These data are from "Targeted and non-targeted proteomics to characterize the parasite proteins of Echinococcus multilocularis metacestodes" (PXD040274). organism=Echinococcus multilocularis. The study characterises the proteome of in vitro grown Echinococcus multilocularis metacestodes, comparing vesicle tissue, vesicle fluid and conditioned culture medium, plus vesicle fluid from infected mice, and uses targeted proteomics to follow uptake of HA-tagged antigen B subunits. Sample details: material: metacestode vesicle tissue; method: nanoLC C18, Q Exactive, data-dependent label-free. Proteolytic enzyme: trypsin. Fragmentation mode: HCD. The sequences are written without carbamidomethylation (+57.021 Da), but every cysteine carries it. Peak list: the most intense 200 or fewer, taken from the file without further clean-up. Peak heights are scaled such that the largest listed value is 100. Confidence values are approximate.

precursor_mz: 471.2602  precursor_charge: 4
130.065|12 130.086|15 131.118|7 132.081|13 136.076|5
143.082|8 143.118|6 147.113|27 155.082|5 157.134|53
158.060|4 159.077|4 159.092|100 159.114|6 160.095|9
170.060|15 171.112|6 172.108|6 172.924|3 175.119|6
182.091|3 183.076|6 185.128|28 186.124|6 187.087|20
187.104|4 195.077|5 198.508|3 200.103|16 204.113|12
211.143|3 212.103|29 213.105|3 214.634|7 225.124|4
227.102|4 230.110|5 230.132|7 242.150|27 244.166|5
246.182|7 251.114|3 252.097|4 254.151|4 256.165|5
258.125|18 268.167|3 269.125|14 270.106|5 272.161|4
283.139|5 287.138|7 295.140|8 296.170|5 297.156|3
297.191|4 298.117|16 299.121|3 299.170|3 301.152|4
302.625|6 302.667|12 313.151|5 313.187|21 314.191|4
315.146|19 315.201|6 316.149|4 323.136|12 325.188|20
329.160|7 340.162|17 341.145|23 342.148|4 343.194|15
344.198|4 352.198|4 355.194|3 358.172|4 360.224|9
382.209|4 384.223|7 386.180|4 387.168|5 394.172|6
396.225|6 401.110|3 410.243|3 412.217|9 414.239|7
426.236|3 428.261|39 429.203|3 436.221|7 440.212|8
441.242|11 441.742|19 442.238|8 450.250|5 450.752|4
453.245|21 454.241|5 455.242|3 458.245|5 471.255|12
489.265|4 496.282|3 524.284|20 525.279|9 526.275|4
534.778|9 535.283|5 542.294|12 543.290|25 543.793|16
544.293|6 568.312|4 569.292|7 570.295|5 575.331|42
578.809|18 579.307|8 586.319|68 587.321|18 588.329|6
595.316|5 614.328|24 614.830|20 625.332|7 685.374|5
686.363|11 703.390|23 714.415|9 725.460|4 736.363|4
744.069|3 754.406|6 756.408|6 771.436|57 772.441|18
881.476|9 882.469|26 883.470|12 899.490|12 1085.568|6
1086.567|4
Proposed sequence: ALQASAIAAWQGKPENVK
Chance of being right: 99%
PTMs: none; Formula: C84H136N24O25; Precursor mass error: +0.4 ppm; Intensity explained: 63%; Cleavages seen: 15 of 17; Stretches of unproven order: A1-L2, S5-A6
Annotation:
ion	m/z
W immonium	159.092
y5	586.319
y7	771.436
a2	157.134
b2	185.128
y1	147.113
internal LQ	242.150
y8-NH3	882.469
y9++	543.290
y11++	614.328
internal PEN	341.145
b3	313.187
b5-H2O	453.245
b6-H2O	524.284
y11++ isotope	614.830
y8-NH3++	441.742
internal WQ	315.146
y5 isotope	587.321
internal AW	258.125
y7 isotope	772.441
y10++	578.809
internal QA	200.103
y9++ isotope	543.793
y1-NH3	130.086
y3-NH3	343.194
y8-NH3 isotope	883.470
y4-H2O	471.255
b6	542.294
y8	899.490
internal PEN-H2O	323.136
y8-H2O++	441.242
W immonium isotope	160.095
y3	360.224
y6	714.415
y8-H2O	881.476
internal GKPE	412.217
y9-NH3++	534.778
internal AA	143.082
internal PENV	440.212
y10++ isotope	579.307
y2	246.182
b4	384.223
y5-NH3	569.292
internal AAW	329.160
y9	1085.568
y9++ 2nd isotope	544.293
internal QA-CO	172.108
y7-NH3	754.406
internal GK	186.124
y5 2nd isotope	588.329
y8++	450.250
y9-NH3++ isotope	535.283
internal AIA	256.165
y5-NH3 isotope	570.295
internal AS	159.077
internal SAI	272.161
y8++ isotope	450.752
y3-NH3 isotope	344.198
internal QASA	358.172
y9 isotope	1086.567
internal WQ isotope	316.149
y5-H2O	568.312
internal SAI-H2O	254.151
internal PEN isotope	342.148
y4	489.265
internal AWQ	386.180
b3 isotope	314.191
internal PE	227.102